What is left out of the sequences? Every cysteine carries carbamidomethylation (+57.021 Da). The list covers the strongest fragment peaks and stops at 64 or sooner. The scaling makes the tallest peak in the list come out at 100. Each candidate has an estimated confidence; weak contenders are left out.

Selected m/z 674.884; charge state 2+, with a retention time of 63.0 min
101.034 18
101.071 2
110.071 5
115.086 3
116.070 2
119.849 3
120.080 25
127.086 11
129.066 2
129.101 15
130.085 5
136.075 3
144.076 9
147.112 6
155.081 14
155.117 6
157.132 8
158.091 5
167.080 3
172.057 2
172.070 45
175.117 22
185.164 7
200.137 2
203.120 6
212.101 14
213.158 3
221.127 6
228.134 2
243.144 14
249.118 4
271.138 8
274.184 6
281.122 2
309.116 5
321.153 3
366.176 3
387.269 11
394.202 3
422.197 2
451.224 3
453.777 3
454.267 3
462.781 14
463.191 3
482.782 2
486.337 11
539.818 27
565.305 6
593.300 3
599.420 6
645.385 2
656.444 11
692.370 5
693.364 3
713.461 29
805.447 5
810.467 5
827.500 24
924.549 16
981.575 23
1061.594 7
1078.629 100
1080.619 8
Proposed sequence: [Carbamyl]-GAVPGPNGGLVLVR, strong, 85% or another sequence or form, very weak, 15%
Calculated mass: 1347.7623 Da
Backbone bonds with an ion: 13 of 13
Source protein: Large ribosomal subunit protein uL3 (rplC, Q9L0E0)
Measured neutral mass: 1347.753 Da
Order not shown by the fragments: none
Fragment matches:
mz,ion
175.12,y1+
274.18,y2+
387.27,y3+
486.34,y4+
599.42,y5+
656.44,y6+
713.46,y7+
827.50,y8+
924.55,y9+
462.78,y9++
981.58,y10+
1078.63,y11+
539.82,y11++
101.03,b1+
172.07,b2+
271.14,b3+
158.09,y1-NH3+
454.27,y9-NH3++
482.78,y10-NH3++
1061.59,y11-NH3+
144.08,a2+
243.14,a3+
127.09,internal PG-CO
155.08,internal PG
185.16,internal LV-CO
212.10,internal PN
213.16,internal LV
228.13,internal GGL
366.18,internal PGPN

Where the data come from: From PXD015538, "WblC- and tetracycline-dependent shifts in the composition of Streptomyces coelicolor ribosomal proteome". Species: Streptomyces coelicolor A3(2). Recorded for this sample: strain: A3(2); material: 70S ribosome fraction; genotype: wblC deletion mutant; treatment: tetracycline; dose: 0.25 µg/ml; time: 2 h. Digestion enzyme: trypsin. Fragment spectra were generated by HCD and measured on Q Exactive.